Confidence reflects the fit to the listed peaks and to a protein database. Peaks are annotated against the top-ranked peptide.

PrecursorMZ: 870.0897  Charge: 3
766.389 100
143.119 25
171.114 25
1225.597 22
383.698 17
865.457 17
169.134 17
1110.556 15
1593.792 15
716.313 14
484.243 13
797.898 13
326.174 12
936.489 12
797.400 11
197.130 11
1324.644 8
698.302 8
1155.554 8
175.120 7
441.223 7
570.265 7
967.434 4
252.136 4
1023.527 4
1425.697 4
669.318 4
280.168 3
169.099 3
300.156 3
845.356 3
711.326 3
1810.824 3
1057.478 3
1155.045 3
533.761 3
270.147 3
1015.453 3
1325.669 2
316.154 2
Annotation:
a(2): 143.119
internal PA: 169.099
internal PV-CO: 169.134
b(2): 171.114
y(1): 175.120
internal PV: 197.130
internal PAT-H2O: 252.136
internal PAT: 270.147
b(3): 300.156
internal VES: 316.154
internal VEP: 326.174
y(6)^2: 383.698
y(3): 441.223
internal PATVD: 484.243
y(4): 570.265
y(6): 766.389
y(15)^2: 797.400
y(15)^2+i: 797.898
y(7): 865.457
y(8): 936.489
b(10): 1015.453
y(9): 1023.527
y(10): 1110.556
y(22)^2: 1155.045
y(11): 1225.597
y(12): 1324.644
y(13): 1425.697
y(15): 1593.792
Putative peptide: AVEPVESSSEPATVDSSAVPVEHER
Assignment confidence: confident, 99%
Competing matches: none close
Calculated monoisotopic mass: 2607.2300 Da | Precursor mass error: +6.6 ppm | Intensity explained: 87% | Cleavages seen: 14 of 24 | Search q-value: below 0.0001

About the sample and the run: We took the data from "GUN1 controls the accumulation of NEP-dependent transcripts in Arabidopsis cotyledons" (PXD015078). Sample organism: Arabidopsis thaliana. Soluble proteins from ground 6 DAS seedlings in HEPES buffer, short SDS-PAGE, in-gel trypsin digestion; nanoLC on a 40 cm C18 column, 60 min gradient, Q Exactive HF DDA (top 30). Sample details: strain: Col-0; genotype: wild type; material: seedlings (cotyledons); treatment: lincomycin; time: 6 days after sowing; extract: soluble protein fraction. For digestion, trypsin was used.